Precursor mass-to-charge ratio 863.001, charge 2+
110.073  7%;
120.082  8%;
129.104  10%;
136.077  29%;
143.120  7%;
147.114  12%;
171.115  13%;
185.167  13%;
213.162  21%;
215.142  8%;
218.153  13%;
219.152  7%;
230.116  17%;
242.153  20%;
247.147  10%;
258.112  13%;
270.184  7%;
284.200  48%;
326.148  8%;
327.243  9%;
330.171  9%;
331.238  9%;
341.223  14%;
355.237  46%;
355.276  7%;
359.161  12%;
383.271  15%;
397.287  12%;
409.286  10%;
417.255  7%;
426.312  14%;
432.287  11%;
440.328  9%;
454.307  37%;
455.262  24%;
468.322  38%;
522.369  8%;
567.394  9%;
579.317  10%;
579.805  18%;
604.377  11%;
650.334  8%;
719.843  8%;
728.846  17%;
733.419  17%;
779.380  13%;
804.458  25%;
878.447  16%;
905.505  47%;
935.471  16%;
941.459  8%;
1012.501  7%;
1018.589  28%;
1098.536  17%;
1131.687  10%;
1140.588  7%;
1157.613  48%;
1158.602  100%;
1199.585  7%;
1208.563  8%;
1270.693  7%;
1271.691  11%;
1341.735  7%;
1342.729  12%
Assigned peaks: y1 = 147.114, y2 = 218.153, y3 = 331.238, y11 = 1158.602, y11^2 = 579.805, y12 = 1271.691, y13 = 1342.729, b2 = 213.162, b3 = 284.200, b4 = 383.271, b5 = 454.307, b6 = 567.394, y1-H2O = 129.104, y11-H2O = 1140.588, a2 = 185.167, a4 = 355.276, a5 = 426.312, internal AVA = 242.153, internal VAV = 270.184, internal VAVA = 341.223, internal AVAL = 355.237
Matches:
- LVAVALPQGDMALN[Deamidated]IAK (prob. 60%)
- LVAVALPQGDMALNIAK selected as M+1 (prob. 30%)
- LVAVALPQ[Deamidated]GDMALNIAK (prob. 5%)

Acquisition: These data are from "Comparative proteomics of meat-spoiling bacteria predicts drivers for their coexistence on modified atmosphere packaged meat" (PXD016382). Sample details: material: bacterial cells; medium: meat simulation medium; time: exponential growth phase. Proteins were digested with trypsin. Precursors were fragmented using HCD; instrument: Q Exactive HF-X.